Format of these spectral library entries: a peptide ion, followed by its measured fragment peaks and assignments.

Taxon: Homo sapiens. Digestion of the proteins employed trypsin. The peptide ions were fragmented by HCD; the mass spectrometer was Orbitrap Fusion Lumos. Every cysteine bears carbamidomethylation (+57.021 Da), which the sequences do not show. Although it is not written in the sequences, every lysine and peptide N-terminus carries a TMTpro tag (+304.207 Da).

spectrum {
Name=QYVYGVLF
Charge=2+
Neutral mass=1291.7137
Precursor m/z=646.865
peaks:
120.081;7.9 immonium F
136.076;32.8 immonium Y
166.086;7.9 y1
178.405;13.5
178.411;6.2
185.165;2.4
193.097;1.5 internal YG-CO
221.092;4.6 internal YG
230.170;1.7
235.144;1.6 internal YV-CO
263.139;1.8 internal YV
275.139;1.0
279.170;17.5 y2
292.165;2.1
305.215;2.0 tag ion
320.161;3.2 internal VYG
334.209;4.3
348.206;8.2
405.278;2.1 a1
429.738;2.9
433.273;24.0 b1
451.320;2.2
458.249;2.5
568.342;6.2 a2
596.337;59.1 b2
667.410;9.6 a3
677.342;1.3
694.406;1.1
695.405;67.9 b3
830.473;3.2 a4
858.468;19.2 b4
887.494;1.8 a5
914.489;1.3
915.489;100.0 b5
986.563;11.5 a6
1014.557;20.7 b6
}
Est. probability: 99%

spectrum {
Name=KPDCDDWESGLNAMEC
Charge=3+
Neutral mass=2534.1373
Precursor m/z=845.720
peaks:
116.017;3.7
143.118;2.8
159.092;7.1 immonium W
162.022;8.3
178.402;3.6
178.408;100.0
179.048;43.8 y1
181.061;10.3
186.087;3.4 internal NA
199.071;2.9
228.134;3.8 internal LN
230.170;4.7
233.095;3.6 internal ME-CO
233.180;3.3
244.075;3.2
261.091;5.1 internal ME
272.070;2.6
285.156;2.4 internal GLN
290.080;49.8 y2-H2O
305.214;4.0 tag ion
308.091;9.7 y2
317.128;2.9 internal NAM
369.262;12.0 b1²⁺
395.167;2.6
421.121;2.7 y3-H2O
439.132;5.0 y3
443.225;4.3
446.170;2.9 internal NAME
451.320;5.0
475.302;6.3 b3²⁺
555.318;2.5 b4²⁺
612.830;10.0 b5²⁺
669.843;2.8
670.344;44.1 b6²⁺
699.679;11.4
737.516;22.1 b1
747.419;3.0
749.385;8.1
763.382;15.7 b7²⁺
814.407;3.8
827.904;27.5 b8²⁺
857.922;2.4
862.414;3.7 b9-H2O²⁺
862.916;5.6 b9-H2O²⁺ M+1
871.421;10.8 b9²⁺
885.932;2.6
886.437;3.1
890.926;15.0 b10-H2O²⁺
899.931;26.6 b10²⁺
900.433;38.6 b10²⁺ M+1
942.476;8.6
947.969;2.5 b11-NH3²⁺
949.598;3.5 b3
956.473;7.9 b11²⁺
956.974;12.7 b11²⁺ M+1
991.489;2.9
999.999;5.0
1005.483;3.5
1013.495;15.4 b12²⁺
1049.013;3.9 b13²⁺
1049.515;12.5
1068.526;3.5
1821.698;3.4
1821.908;2.7
}
Est. probability: 99%